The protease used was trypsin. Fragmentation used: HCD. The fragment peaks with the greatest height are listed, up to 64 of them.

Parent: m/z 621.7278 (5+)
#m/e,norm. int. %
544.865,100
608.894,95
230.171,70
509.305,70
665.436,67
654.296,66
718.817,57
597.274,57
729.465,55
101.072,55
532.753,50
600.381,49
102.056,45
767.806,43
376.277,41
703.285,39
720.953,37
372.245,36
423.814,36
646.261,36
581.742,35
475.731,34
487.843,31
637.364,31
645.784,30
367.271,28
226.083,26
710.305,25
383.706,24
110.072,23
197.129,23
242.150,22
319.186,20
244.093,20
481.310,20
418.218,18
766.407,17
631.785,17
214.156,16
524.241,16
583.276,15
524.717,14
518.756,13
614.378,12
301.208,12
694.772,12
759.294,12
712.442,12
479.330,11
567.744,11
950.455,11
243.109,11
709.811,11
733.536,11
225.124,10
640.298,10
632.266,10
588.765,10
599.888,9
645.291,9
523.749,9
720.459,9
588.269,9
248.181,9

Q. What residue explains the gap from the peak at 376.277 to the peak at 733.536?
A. The spacing of 357.259 matches lysine (K) with a TMT 6/10/11-plex tag, whose residue mass is 357.258.

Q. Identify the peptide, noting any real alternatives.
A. (tmt)-AAHQES(ph)DNENEIQIQNQLK(tmt)K(tmt)
Probability: 0.99

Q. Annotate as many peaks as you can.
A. 376.277 y1+, 733.536 y2+, 367.271 y2++, 423.814 y3++, 487.843 y4++, 544.865 y5++, 608.894 y6++, 665.436 y7++, 729.465 y8++, 301.208 b1+, 372.245 b2+, 509.305 b3+, 637.364 b4+, 319.186 b4++, 766.407 b5+, 383.706 b5++, 524.717 b7++, 581.742 b8++, 646.261 b9++, 703.285 b10++, 767.806 b11++, 479.330 y4-NH3++, 600.381 y6-NH3++, 720.953 y8-NH3++, 418.218 b6-H3PO4++, 950.455 b7-H3PO4+, 475.731 b7-H3PO4++, 532.753 b8-H3PO4++, 597.274 b9-H3PO4++, 654.296 b10-H3PO4++, 694.772 b10-NH3++, 718.817 b11-H3PO4++, 759.294 b11-NH3++, 481.310 a3+, 214.156 internal-IQ-CO, 226.083 internal-NE-H2O, 242.150 internal-IQ, 243.109 internal-QN, 244.093 internal-NE, 101.072 immonium Q, 102.056 immonium E, 110.072 immonium H, 230.171 cleaved tag

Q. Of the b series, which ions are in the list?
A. b1, b2, b3, b4, b5, b7, b8, b9, b10 and b11.

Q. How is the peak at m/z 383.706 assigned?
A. Peak at m/z 383.706, assigned b5++: the first 5 residues (AAHQE), charge 2+.

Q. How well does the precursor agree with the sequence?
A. Since the calculated m/z is 621.7254, the error works out to +3.8 ppm.

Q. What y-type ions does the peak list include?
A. y1, y2, y3, y4, y5, y6, y7 and y8.